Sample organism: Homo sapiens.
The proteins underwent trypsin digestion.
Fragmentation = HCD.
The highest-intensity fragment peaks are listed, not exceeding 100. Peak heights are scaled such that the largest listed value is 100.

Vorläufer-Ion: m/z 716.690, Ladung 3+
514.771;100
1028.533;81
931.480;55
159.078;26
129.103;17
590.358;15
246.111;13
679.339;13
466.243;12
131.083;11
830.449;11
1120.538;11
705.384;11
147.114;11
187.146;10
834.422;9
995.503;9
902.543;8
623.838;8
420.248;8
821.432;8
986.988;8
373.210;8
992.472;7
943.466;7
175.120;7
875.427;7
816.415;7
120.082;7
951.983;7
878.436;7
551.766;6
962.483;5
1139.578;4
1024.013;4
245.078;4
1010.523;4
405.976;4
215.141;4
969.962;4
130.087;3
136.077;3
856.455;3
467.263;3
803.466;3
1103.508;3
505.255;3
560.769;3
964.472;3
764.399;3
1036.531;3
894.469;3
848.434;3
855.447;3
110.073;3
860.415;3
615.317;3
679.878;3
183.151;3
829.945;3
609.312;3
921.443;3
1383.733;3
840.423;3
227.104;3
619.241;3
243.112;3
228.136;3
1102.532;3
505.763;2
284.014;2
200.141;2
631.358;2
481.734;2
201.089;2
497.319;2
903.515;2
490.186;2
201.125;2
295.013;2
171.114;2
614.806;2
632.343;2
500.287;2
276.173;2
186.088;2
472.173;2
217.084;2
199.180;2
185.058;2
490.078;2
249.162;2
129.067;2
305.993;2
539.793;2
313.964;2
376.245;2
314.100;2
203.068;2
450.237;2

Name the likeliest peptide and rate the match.
TGSN(deam)EFKLNQPPEDGISSVK
P(correct): 0.99

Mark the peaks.
| m/z | ion |
|---|---|
| 120.082 | imm F |
| 129.103 | y1-H2O |
| 130.087 | y1-NH3 |
| 131.083 | a2 |
| 147.114 | y1 |
| 159.078 | b2 |
| 171.114 | GI internal |
| 185.058 | SN(deam)-H2O internal |
| 200.141 | LN-CO internal |
| 201.125 | IS internal |
| 203.068 | SN(deam) internal |
| 217.084 | N(deam)E-CO internal |
| 227.104 | PE internal |
| 228.136 | LN internal |
| 243.112 | NQ internal |
| 245.078 | N(deam)E internal |
| 246.111 | b3 |
| 276.173 | FK internal |
| 420.248 | y4 |
| 466.243 | y9^2 |
| 472.173 | b5-H2O |
| 490.186 | b5 |
| 505.763 | y10-H2O^2 |
| 514.771 | y10^2 |
| 551.766 | b10-H2O^2 |
| 560.769 | b10^2 |
| 590.358 | y6 |
| 619.241 | b6-H2O |
| 705.384 | y7 |
| 816.415 | y8-H2O |
| 821.432 | y15-NH3^2 |
| 829.945 | y15^2 |
| 834.422 | y8 |
| 860.415 | b8-H2O |
| 878.436 | b8 |
| 894.469 | y16^2 |
| 931.480 | y9 |
| 943.466 | y17-NH3^2 |
| 951.983 | y17^2 |
| 986.988 | y18-NH3^2 |
| 992.472 | b9 |
| 995.503 | y18^2 |
| 1010.523 | y10-H2O |
| 1024.013 | y19^2 |
| 1028.533 | y10 |
| 1102.532 | b10-H2O |
| 1103.508 | b10-NH3 |
| 1120.538 | b10 |
| 1139.578 | y11-NH3 |
| 1383.733 | y13 |

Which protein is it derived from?
Mitotic checkpoint protein BUB3 (BUB3, O43684), residues 2 to 21.

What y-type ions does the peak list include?
y1, y4, y6, y7, y8, y9, y10, y13, y15, y16, y17, y18 and y19.

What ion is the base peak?
m/z 514.771 corresponds to y10^2, i.e. the last 10 residues (PPEDGISSVK), charge 2+.